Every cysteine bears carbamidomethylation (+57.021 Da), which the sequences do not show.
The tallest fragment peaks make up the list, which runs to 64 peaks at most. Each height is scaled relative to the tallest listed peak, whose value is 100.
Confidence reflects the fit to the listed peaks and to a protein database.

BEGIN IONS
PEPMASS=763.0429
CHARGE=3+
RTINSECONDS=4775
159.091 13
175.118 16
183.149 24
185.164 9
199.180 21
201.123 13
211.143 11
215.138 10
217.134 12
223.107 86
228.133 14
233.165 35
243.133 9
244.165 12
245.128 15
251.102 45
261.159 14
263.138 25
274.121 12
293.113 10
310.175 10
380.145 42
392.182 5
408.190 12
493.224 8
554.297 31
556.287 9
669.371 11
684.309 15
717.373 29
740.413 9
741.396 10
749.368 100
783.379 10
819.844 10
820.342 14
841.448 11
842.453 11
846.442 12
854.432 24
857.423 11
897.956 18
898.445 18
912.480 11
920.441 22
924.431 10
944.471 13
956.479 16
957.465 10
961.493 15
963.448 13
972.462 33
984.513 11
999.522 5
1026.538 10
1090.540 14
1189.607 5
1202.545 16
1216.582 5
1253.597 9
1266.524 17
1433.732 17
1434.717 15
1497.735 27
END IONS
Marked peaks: y1 +R = 175.118, y5 = 684.309, y6 +V = 783.379, y7 +H = 920.441, y9 +GI = 1090.540, y10 +Y = 1253.597, y12 +PF = 1497.735, y12^2 = 749.368, y14^2 +PI = 854.432, y15^2 +S = 897.956, b2 +SY = 251.102, b3 +E = 380.145, b4 +L = 493.224, y9-CH4SO = 1026.538, y10-CH4SO = 1189.607, y12-CH4SO = 1433.732, y12-CH4SO^2 = 717.373, a2 = 223.107, internal PFY = 408.190
Suggested sequence: SYELSPIPFYGIHVAQM[Oxidation]YR - confident
Modifications: oxidation on M17
Calculated mass: 2286.1143 Da
Mass error: -3.3 ppm
Matched intensity: 45%
Bonds covered: 11 of 18
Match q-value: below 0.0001
Species: Nasonia vitripennis
Observed mass: 2286.107 Da
Order not shown by the fragments: S1-Y2, P6-I7, P8-F9, G11-I12, A15-Y18

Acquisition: The sample was prepared from Nasonia vitripennis. Enzyme: trypsin. MS instrument: Q Exactive HF.